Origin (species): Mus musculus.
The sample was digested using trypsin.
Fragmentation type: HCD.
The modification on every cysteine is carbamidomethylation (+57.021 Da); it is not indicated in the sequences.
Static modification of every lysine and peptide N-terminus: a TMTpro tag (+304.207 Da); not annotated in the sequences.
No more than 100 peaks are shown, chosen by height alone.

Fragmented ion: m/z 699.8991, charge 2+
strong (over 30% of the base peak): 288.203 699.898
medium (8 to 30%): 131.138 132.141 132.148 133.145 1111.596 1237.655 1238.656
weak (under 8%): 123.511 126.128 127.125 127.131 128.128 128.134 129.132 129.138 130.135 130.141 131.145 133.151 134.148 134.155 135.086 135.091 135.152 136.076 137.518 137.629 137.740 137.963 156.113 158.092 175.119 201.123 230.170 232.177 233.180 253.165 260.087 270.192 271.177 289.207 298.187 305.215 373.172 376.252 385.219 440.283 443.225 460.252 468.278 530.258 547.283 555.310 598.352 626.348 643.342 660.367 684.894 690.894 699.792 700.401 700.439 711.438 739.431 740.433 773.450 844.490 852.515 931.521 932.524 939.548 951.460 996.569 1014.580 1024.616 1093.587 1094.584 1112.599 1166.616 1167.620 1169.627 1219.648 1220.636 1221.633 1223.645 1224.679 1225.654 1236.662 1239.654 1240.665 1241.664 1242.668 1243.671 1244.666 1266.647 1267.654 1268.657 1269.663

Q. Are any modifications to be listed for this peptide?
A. No, nothing to report.

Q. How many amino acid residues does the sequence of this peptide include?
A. Length: 10 residues.

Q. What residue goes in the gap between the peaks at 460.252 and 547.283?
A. Observed 87.031, residue mass 87.032, matched to serine (S).

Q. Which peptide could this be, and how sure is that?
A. YSALLSGDLR, probability 99%

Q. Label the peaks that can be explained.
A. 126.128 = tag reporter, 127.125 = tag reporter, 127.131 = tag reporter, 128.128 = tag reporter, 128.134 = tag reporter, 129.132 = tag reporter, 129.138 = tag reporter, 130.135 = tag reporter, 130.141 = tag reporter, 131.138 = tag reporter, 131.145 = tag reporter, 132.141 = tag reporter, 132.148 = tag reporter, 133.145 = tag reporter, 133.151 = tag reporter, 134.148 = tag reporter, 134.155 = tag reporter, 135.152 = tag reporter, 136.076 = immonium Y, 158.092 = y1-NH3, 175.119 = y1, 201.123 = int(LS), 260.087 = int(SGD), 270.192 = y2-H2O, 271.177 = y2-NH3, 288.203 = y2, 289.207 = y2 iso1, 305.215 = tag ion, 373.172 = int(LSGD), 385.219 = y3-H2O, 440.283 = a1, 443.225 = y4-NH3, 460.252 = y4, 468.278 = b1, 530.258 = y5-NH3, 547.283 = y5, 555.310 = b2, 598.352 = a3, 626.348 = b3, 643.342 = y6-NH3, 660.367 = y6, 690.894 = precursor-H2O²⁺, 699.898 = precursor²⁺, 700.401 = precursor²⁺ iso1, 711.438 = a4, 739.431 = b4, 740.433 = b4 iso1, 773.450 = y7, 844.490 = y8, 852.515 = b5, 931.521 = y9, 932.524 = y9 iso1, 939.548 = b6, 996.569 = b7, 1093.587 = b8-H2O, 1111.596 = b8, 1112.599 = b8 iso1, 1224.679 = b9

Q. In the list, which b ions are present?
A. b1, b2, b3, b4, b5, b6, b7, b8 and b9.

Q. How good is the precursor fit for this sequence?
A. The calculated m/z is 699.8992, so the error is -0.2 ppm.